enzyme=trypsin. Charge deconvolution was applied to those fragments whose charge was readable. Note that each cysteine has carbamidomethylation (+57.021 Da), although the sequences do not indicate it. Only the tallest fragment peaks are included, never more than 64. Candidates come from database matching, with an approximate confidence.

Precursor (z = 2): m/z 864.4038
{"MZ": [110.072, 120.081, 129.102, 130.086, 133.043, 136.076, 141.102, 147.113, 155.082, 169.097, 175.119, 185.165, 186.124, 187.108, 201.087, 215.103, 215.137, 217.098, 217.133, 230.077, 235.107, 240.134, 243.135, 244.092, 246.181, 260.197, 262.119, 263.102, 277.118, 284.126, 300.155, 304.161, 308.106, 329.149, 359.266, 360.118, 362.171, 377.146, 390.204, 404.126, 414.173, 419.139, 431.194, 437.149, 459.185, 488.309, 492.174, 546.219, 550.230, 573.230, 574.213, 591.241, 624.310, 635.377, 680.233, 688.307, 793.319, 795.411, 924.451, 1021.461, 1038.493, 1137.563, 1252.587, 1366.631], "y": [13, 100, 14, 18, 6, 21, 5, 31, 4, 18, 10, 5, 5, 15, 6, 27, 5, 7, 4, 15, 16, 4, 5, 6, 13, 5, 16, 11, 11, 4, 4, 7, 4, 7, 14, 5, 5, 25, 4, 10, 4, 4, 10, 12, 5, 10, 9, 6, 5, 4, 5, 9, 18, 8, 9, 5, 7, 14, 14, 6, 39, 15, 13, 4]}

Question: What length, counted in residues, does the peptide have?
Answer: It has 14 residues.

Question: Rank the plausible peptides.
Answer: VDFNDVNECFELVK (near certain)

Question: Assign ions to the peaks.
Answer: 120.081 -> Imm-F, 1038.493 -> y_8, 147.113 -> y_1, 215.103 -> b_2, 377.146 -> internal DFN, 130.086 -> y_1-NH3, 235.107 -> internal DF-CO, 262.119 -> internal FN, 187.108 -> a_2, 1137.563 -> y_9, 230.077 -> internal ND, 129.102 -> y_1-H2O, 924.451 -> y_7, 795.411 -> y_6, 359.266 -> y_3, 1252.587 -> y_10, 246.181 -> y_2, 437.149 -> internal ECF, 263.102 -> internal DF, 277.118 -> internal FE, 404.126 -> internal NEC, 488.309 -> y_4, 492.174 -> internal DFND, 591.241 -> b_5, 635.377 -> y_5, 329.149 -> internal NDV, 244.092 -> internal NE, 133.043 -> Imm-C(cam), 1021.461 -> y_8-NH3, 574.213 -> b_5-NH3, 459.185 -> b_4-NH3, 362.171 -> b_3, 550.230 -> internal CFEL, 243.135 -> internal EL, 1366.631 -> y_11, 573.230 -> b_5-H2O, 419.139 -> internal ECF-H2O, 390.204 -> internal FEL, 308.106 -> internal CF

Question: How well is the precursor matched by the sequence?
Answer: Calculated m/z: 864.4009; error: +3.4 ppm.

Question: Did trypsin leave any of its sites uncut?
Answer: None were missed.

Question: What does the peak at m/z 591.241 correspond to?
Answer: The ion at m/z 591.241 is b_5, corresponding to the first 5 residues (VDFND), charge 1+.

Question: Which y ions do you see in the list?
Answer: y1, y2, y3, y4, y5, y6, y7, y8, y9, y10 and y11.